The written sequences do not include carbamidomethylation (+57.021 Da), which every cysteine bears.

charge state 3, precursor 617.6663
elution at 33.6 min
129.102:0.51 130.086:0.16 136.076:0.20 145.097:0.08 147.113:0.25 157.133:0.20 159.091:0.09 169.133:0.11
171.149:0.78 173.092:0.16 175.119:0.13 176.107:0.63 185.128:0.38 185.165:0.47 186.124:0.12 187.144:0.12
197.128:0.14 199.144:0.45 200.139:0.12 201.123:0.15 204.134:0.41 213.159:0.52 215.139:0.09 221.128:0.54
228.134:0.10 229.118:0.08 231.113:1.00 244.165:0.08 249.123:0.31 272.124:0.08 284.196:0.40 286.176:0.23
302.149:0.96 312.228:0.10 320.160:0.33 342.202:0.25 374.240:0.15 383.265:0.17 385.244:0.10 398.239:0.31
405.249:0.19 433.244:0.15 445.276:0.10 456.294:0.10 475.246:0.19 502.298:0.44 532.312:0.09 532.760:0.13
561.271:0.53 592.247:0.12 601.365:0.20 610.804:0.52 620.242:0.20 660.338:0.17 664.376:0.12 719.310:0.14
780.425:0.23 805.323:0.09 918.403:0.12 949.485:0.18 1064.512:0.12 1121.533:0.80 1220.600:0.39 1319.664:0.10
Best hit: FTALVVVGDGN(-17.03)GHVGAGLGK
Estimated confidence: 70%
Measured neutral mass: 1849.977 Da
Peak identities: y1-H2O 129.102, y1-NH3 130.086, int(TA-CO) 145.097, y1 147.113, int(AL-CO) 157.133, int(VV-CO) 171.149, int(TA) 173.092, int(AL) 185.128, int(LV-CO) 185.165, y2-H2O 186.124, int(VV) 199.144, y2 204.134, int(LV) 213.159, a2 221.128, int(VGA) 228.134, b2-H2O 231.113, b2 249.123, int(VGD) 272.124, int(ALV) 284.196, int(TAL) 286.176, b3-H2O 302.149, int(LVV) 312.228, b3 320.160, y4 374.240, int(ALVV) 383.265, int(TALV) 385.244, a4 405.249, b4 433.244, y5 445.276, y11++ 475.246, y6 502.298, b5 532.312, y12++ 532.760, y13++ 561.271, y7 601.365, y14++ 610.804, y15++ 660.338, y11 949.485, y12 1064.512, y13 1121.533, y14 1220.600, y15 1319.664

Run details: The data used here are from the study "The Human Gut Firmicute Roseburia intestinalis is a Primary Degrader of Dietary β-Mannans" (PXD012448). Sample from Roseburia intestinalis L1-82. For digestion, trypsin was used. Spectra from Q Exactive, fragmentation method HCD.